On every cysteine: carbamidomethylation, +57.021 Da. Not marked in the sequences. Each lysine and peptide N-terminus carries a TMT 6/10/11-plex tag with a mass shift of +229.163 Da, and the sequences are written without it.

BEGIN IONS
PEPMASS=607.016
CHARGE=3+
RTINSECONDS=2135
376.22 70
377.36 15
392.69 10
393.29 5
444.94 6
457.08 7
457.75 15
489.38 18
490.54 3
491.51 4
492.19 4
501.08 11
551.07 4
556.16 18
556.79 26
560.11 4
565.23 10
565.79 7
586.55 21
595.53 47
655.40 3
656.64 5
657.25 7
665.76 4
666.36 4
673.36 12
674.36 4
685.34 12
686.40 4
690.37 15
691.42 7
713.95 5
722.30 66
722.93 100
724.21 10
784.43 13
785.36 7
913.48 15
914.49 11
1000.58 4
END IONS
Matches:
#1 IDQVVESESNLK, 99%
Mods: only the fixed ones; Chemical formula: C73[13C]8H137N17[15N]2O27; Matched intensity: 55%; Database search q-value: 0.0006; Species: Escherichia coli; Neutral mass: 1818.026 Da; Residues whose order the peaks leave open: I1-V4, S9-N10
Peak labels: y(1) +K = 376.22 | y(2) +L = 489.38 | y(4) +SN = 690.37 | b(4) = 685.34 | b(5) +V = 784.43 | b(5)++ = 392.69 | b(6) +E = 913.48 | b(6)++ = 457.75 | b(7) +S = 1000.58 | b(7)++ = 501.08 | b(8)++ +E = 565.23 | b(10)++ +SN = 665.76 | b(11)++ +L = 722.30 | y(4)-NH3 = 673.36 | b(8)-H2O++ = 556.16 | y(1) isotope = 377.36 | y(2) isotope = 490.54 | y(4)-NH3 isotope = 674.36 | b(4) isotope = 686.40 | y(4) isotope = 691.42 | b(5) isotope = 785.36

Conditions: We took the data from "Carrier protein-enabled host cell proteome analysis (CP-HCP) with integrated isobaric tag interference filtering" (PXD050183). Biological source: Escherichia coli. The sample: strain: DH5-alpha; material: cell lysate digest; medium: LB broth. Proteolytic enzyme: trypsin. The fragmentation method was CID, and the measurements were made on Orbitrap Fusion. Fragment masses are of low resolution, good to about 0.5 m/z.